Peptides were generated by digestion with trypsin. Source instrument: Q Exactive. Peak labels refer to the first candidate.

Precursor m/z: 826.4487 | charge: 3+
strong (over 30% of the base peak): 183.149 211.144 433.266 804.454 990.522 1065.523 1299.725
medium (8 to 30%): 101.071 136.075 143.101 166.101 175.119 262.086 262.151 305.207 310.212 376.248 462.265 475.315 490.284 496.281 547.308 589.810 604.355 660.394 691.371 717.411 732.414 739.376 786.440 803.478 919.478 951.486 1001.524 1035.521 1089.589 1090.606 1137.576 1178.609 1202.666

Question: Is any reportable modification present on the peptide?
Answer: Yes (an iTRAQ 8-plex tag on the N-terminus and oxidation on M7).

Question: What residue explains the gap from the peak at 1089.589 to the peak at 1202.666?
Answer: A gap of 113.077 fits leucine or isoleucine (L/I), residue mass 113.084.

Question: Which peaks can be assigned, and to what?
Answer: {"175.119": "y(1)+", "262.151": "y(2)+", "462.265": "y(4)+", "691.371": "y(6)+", "919.478": "y(8)+", "990.522": "y(9)+", "1089.589": "y(10)+", "1202.666": "y(11)+", "1299.725": "y(12)+", "433.266": "b(1)+", "490.284": "b(2)+", "547.308": "b(3)+", "660.394": "b(4)+", "717.411": "b(5)+", "804.454": "b(6)+", "951.486": "b(7)+", "1065.523": "b(8)+", "1178.609": "b(9)+", "786.440": "b(6)-H2O+", "1001.524": "b(8)-CH4SO+", "183.149": "internal IP-CO", "211.144": "internal IP", "262.086": "internal M(ox)N", "310.212": "internal PLV", "101.071": "imm Q"}

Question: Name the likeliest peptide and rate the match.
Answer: (itraq8)-QGGLGSM(ox)NIPLVADLTQSISR (prob. 0.99)

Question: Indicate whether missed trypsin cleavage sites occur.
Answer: None were missed.

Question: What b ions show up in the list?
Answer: b1, b2, b3, b4, b5, b6, b7, b8 and b9.

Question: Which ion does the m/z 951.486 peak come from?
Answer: m/z: 951.486 | Ion: b(7)+ | Description: the first 7 residues (QGGLGSM), charge 1+

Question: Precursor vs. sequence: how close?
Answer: Using the theoretical m/z of 826.4494, one obtains an error of -0.8 ppm.